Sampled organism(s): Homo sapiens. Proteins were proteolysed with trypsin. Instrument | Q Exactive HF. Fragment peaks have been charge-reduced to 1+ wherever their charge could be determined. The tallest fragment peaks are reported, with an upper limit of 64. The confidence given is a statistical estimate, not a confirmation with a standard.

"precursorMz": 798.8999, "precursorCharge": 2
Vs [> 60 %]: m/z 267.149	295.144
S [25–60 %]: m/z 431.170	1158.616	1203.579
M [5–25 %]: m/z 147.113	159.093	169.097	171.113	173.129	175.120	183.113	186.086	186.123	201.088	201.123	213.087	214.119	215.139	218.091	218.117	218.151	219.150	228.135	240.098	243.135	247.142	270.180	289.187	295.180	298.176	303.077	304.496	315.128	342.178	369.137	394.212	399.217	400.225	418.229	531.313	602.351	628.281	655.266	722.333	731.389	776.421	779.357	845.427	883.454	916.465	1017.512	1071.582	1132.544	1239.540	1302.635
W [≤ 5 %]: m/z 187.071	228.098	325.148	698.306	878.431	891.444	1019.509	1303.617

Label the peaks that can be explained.
a2 at 267.149, b2 at 295.144, y12 at 1203.579, y1 at 147.113, y8 at 845.427, y11 at 1132.544, y9 at 916.465, y4 at 418.229, y10 at 1017.512, y7 at 731.389, b3 at 394.212, y3 at 289.187, int FV at 247.142, int VA at 171.113, int LE-CO at 215.139, int FV-CO at 219.150, y4-H2O at 400.225, int ANE at 315.128, y2-NH3 at 201.123, y2 at 218.151, int LE at 243.135, y6 at 602.351, int AN at 186.086, int EA at 201.088, y13 at 1302.635, y5 at 531.313, int AD at 187.071

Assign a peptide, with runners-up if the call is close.
FFVADTANEALEAAK 0.99

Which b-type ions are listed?
b2 and b3.